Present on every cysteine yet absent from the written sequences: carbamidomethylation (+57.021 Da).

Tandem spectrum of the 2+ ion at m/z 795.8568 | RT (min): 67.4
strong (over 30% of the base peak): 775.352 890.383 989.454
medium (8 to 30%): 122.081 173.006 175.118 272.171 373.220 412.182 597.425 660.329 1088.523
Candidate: LDNCVVDDGTETPR
Conf.: 99%
Mods: only the fixed ones
Formula: C63H103N19O27S
Bonds covered: 8 of 13
Residues whose order the peaks leave open: L1-C4, G9-E11
Fragment assignments: 175.118: y1, 272.171: y2, 373.220: y3, 660.329: y6, 775.352: y7, 890.383: y8, 989.454: y9, 1088.523: y10

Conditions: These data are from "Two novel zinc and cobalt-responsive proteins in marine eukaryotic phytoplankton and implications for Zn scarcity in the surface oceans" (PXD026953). Recorded for this sample: organism: Thalassiosira pseudonana; strain: CCMP1335; material: whole cells; treatment: zinc added (no cobalt); time: log phase; medium: EDTA-buffered trace metal seawater medium. The proteins underwent trypsin digestion. Spectra from Q Exactive.